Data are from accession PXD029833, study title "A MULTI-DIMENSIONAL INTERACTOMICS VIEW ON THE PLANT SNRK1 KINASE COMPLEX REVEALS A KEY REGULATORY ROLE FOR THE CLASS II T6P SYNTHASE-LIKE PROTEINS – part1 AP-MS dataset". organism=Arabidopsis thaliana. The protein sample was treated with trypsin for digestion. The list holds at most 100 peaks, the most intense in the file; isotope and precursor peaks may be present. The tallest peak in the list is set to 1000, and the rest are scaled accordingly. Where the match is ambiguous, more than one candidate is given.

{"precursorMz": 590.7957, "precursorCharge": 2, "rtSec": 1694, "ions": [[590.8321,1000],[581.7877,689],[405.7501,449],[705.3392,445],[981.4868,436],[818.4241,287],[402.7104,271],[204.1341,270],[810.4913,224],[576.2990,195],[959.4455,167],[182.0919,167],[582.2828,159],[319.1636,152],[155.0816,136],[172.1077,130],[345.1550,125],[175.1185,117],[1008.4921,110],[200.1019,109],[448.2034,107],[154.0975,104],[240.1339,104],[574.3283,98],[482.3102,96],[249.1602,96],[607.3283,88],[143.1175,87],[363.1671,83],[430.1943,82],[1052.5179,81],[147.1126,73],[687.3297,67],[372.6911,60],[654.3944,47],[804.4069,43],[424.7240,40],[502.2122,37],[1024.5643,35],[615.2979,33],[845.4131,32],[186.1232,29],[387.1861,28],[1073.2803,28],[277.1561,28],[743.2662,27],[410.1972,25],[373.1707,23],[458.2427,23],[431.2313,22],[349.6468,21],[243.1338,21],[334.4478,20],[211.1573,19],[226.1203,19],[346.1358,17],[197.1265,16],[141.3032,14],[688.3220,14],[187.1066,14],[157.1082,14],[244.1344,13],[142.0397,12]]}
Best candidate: QAYIEKEDGK (near certain)
Calculated mass: 1179.5772 Da | Explained intensity: 53% | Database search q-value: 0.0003 | Neutral mass: 1179.577 Da | Order not fixed by the main ion series: none
Identified fragments:
- prec-H2O++, 581.7877
- y6+, 705.3392
- y8+, 981.4868
- y7+, 818.4241
- y2+, 204.1341
- y5+, 576.2990
- b8-H2O+, 959.4455
- b2-H2O+, 182.0919
- y3+, 319.1636
- a2+, 172.1077
- b3-H2O+, 345.1550
- b2+, 200.1019
- y4+, 448.2034
- int(YI-CO), 249.1602
- b3+, 363.1671
- y4-H2O+, 430.1943
- y9+, 1052.5179
- y1+, 147.1126
- y6-H2O+, 687.3297
- int(EKED), 502.2122
- y2-H2O+, 186.1232
- int(EKE), 387.1861
- int(YI), 277.1561
- int(KED), 373.1707
- b4-H2O+, 458.2427
- int(IE), 243.1338
- b3-NH3+, 346.1358
- y6-NH3+, 688.3220
- y2-NH3+, 187.1066